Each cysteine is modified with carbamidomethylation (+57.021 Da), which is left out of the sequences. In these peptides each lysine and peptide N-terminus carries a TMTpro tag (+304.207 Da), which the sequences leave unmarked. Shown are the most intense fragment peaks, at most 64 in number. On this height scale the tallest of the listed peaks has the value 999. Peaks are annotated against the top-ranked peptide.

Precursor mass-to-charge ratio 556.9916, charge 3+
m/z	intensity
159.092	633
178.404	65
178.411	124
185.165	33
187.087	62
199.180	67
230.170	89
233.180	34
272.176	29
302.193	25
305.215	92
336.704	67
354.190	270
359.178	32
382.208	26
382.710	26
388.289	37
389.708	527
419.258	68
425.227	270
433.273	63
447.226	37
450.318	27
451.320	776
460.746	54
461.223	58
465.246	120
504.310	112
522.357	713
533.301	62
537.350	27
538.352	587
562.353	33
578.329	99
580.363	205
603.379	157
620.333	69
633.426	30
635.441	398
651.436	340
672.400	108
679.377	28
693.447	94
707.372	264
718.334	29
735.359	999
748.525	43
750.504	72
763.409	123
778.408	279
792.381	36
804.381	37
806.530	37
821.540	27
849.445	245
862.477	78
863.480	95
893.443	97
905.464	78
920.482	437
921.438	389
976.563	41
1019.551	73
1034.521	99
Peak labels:
y1 451.320
y2 522.357
y3 635.441
y4 748.525
b1 419.258
b2 533.301
b3 620.333
b4 735.359
b5 921.438
b6 1034.521
b4-NH3 718.334
a5 893.443
immonium W 159.092
tag ion 305.215
Best match: NNSDWLLAK
Certainty: 0.99
Calculated mass: 1667.9492 Da
Mass error: +2.3 ppm
Matched intensity: 43%
Bonds covered: 8 of 8
Protein's organism: Homo sapiens
Residues the ladder does not order: none

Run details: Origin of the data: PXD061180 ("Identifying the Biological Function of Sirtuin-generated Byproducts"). Species of origin: Homo sapiens. Conditions of this sample: strain: HCT116; material: cell lysate; extract: soluble fraction after 48-58 °C heat gradient; multiplexed treatments: water control, O-acetyl-ADP-ribose, ADP-ribose, nicotinamide, NAD, AMP (1 mM each). Peptides were produced with trypsin as the protease. How were the spectra acquired? On Orbitrap Fusion Lumos, using HCD.